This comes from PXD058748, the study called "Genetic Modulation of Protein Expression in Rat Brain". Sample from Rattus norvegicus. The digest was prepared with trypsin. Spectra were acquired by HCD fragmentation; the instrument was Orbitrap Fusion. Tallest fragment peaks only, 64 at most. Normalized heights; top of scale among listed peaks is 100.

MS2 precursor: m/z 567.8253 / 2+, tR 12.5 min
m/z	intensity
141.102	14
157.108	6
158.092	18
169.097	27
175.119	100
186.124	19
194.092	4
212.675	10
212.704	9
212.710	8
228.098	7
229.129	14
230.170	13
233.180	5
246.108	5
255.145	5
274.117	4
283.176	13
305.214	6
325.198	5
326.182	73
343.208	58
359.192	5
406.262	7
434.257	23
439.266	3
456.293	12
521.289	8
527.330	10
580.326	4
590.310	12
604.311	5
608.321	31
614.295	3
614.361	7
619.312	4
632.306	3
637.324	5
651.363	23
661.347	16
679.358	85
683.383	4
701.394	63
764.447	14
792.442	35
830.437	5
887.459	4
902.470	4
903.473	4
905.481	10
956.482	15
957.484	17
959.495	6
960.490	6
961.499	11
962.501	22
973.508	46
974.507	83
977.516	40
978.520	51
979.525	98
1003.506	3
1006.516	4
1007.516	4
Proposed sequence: (tmtpro)-ESSAIPAR
Confidence: 0.99
Mods: a TMTpro tag on the N-terminus
Formula: C42[13C]7H84N12[15N]2O16
Calculated mass: 1133.6365 Da
Explained intensity: 56%
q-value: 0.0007
Neutral mass: 1133.636 Da
Stretches of unproven order: P6-A7
Peaks accounted for:
* 175.12 = y1
* 343.21 = y3
* 456.29 = y4
* 527.33 = y5
* 614.36 = y6
* 701.39 = y7
* 434.26 = b1
* 521.29 = b2
* 608.32 = b3
* 679.36 = b4
* 792.44 = b5
* 157.11 = y1-H2O
* 158.09 = y1-NH3
* 229.13 = y2-NH3
* 325.20 = y3-H2O
* 326.18 = y3-NH3
* 439.27 = y4-NH3
* 683.38 = y7-H2O
* 590.31 = b3-H2O
* 661.35 = b4-H2O
* 406.26 = a1
* 580.33 = a3
* 651.36 = a4
* 764.45 = a5
* 141.10 = int(PA-CO)
* 169.10 = int(PA)
* 228.10 = int(SSA-H2O)
* 246.11 = int(SSA)
* 359.19 = int(SSAI)
* 305.21 = cleaved tag